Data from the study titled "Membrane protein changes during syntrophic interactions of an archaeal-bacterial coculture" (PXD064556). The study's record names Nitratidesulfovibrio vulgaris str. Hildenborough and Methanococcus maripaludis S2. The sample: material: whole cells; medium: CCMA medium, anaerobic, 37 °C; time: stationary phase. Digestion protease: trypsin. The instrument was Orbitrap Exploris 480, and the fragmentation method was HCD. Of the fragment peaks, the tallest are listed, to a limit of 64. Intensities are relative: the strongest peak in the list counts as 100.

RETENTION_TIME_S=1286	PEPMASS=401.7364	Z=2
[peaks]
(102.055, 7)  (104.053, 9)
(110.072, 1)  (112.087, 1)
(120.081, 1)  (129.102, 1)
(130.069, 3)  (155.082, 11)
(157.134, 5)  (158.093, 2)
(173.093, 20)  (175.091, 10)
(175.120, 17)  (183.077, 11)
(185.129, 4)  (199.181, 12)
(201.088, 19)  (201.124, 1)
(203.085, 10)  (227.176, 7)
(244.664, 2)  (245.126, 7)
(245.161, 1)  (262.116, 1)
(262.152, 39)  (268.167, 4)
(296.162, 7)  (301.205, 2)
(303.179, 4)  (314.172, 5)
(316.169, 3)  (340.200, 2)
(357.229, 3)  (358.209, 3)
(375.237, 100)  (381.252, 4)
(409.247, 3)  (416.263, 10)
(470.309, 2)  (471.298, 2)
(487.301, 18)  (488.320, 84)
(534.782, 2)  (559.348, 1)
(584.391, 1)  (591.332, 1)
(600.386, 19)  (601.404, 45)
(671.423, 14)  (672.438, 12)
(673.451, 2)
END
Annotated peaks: 104.053 (imm M); 112.087 (imm R-NH3); 158.093 (y1-NH3); 175.091 (a2); 175.120 (y1); 203.085 (b2); 303.179 (y3); 316.169 (b3); 416.263 (y4); 487.301 (y5); 600.386 (y6); 671.423 (y7)
Leading candidate: MALALGAR
Estimated confidence: confident, 99%
Mods: none
Elemental formula: C34H63N11O9S
Monoisotopic mass: 801.4531 Da
Precursor mass error: +6.4 ppm
Cleavages seen: 6 of 7
Protein match: NeuB family protein (DVU_3008, Q726U8)
Taxon: Nitratidesulfovibrio vulgaris
Order not shown by the fragments: G6-A7